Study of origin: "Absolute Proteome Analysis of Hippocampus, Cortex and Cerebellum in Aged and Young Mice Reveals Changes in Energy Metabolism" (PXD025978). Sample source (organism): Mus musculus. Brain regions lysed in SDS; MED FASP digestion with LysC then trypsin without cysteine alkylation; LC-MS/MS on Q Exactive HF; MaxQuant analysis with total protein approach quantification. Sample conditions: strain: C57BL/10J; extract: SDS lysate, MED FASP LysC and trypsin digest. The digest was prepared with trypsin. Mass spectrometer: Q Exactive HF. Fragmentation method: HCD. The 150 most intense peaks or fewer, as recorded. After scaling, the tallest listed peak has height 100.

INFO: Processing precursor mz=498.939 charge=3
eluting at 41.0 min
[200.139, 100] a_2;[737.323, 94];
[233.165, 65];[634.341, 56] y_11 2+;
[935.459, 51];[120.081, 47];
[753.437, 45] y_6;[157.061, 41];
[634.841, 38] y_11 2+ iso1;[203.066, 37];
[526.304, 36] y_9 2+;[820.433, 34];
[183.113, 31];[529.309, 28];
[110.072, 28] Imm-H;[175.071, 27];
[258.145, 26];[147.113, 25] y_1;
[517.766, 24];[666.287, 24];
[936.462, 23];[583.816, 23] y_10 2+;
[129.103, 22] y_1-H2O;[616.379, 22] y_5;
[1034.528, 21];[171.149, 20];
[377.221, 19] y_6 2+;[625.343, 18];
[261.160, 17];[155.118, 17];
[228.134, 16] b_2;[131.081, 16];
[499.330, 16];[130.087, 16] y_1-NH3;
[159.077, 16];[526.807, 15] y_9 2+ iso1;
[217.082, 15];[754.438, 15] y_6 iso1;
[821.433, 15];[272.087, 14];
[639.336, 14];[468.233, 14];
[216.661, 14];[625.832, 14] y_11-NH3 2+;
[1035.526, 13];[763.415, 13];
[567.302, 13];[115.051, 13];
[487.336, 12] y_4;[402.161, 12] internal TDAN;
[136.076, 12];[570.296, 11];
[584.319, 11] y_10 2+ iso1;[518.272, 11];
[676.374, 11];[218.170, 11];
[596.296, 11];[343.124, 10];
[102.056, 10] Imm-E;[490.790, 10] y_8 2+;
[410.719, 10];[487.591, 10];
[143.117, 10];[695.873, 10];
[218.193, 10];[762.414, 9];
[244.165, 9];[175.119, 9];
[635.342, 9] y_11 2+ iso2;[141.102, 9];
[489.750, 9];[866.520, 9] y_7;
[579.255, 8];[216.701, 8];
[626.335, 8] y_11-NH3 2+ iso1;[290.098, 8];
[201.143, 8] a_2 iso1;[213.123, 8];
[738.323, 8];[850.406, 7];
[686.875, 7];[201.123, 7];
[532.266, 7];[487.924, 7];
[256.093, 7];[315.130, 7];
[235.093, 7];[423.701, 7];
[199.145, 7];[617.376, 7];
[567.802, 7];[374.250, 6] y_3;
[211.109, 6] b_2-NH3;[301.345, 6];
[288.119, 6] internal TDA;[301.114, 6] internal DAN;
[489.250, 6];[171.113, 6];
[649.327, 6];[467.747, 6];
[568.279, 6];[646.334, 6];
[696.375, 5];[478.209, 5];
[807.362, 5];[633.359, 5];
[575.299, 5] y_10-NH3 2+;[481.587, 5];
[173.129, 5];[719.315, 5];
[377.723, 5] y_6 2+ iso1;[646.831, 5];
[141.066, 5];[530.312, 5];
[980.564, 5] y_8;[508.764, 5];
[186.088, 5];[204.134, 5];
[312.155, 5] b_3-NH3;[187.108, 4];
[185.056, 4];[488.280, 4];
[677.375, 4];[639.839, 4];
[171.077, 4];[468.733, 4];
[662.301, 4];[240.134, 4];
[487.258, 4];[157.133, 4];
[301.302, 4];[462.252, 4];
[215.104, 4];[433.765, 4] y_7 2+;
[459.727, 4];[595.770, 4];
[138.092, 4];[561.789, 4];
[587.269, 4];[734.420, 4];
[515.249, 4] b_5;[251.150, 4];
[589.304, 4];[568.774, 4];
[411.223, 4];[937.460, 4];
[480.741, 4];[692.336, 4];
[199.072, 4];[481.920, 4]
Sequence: NLTDANIHELARK [99%]
Molecular formula: C63H107N21O21 | Neutral mass: 1493.795 Da | Stretches of unproven order: N1-L2, A11-R12